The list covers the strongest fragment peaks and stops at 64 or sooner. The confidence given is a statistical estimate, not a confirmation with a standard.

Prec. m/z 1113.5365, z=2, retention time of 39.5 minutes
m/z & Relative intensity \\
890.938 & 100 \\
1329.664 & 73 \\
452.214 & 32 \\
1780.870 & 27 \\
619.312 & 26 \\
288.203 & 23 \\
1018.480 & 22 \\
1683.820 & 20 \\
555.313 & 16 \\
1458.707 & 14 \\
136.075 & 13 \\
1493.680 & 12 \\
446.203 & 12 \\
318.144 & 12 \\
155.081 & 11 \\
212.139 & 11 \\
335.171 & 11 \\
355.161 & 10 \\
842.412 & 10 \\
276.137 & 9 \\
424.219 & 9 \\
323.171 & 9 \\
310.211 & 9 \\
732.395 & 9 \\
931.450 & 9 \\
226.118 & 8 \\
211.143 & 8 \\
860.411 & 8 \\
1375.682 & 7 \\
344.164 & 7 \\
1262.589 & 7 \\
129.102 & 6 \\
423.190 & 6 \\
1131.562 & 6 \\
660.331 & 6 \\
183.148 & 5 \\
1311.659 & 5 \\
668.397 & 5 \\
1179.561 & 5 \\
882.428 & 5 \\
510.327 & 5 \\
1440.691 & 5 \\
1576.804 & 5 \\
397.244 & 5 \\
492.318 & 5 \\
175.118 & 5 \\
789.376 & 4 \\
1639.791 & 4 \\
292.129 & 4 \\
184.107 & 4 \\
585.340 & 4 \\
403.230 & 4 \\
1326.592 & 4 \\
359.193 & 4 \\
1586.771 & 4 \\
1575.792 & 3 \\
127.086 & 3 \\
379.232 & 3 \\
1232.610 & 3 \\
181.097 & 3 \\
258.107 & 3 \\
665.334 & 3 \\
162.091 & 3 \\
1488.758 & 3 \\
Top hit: [Delta:H(2)C(2)]-AGYQPPQEPTLSAAEQEDLR (85%)
Mods: an acetaldehyde adduct on the N-terminus
Precursor mass error: -0.7 ppm
Share of listed intensity explained: 68%
Precursor neutral mass: 2225.058 Da
Annotated peaks:
890.938 y16++
1329.664 y12
452.214 int(PPQE)
1780.870 y16
288.203 y2
1018.480 y9
1683.820 y15
1458.707 y13
136.075 immonium Y
446.203 b4
318.144 b3
155.081 b2
355.161 int(PQE)
842.412 y15++
323.171 int(QPP)
931.450 y8
226.118 int(QP)
860.411 y7
1131.562 y10
660.331 y5
1311.659 y12-H2O
882.428 y16-NH3++
1440.691 y13-H2O
175.118 y1
789.376 y6
292.129 int(YQ)
403.230 y3
1586.771 y14
127.086 a2
1232.610 y11
258.107 int(QE)
665.334 y12++

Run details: Organism of origin: Prevotella intermedia ATCC 25611 = DSM 20706. Recorded for this sample: strain: ATCC 25611. Cleaved with trypsin. Note that the instrument was Orbitrap Fusion Lumos.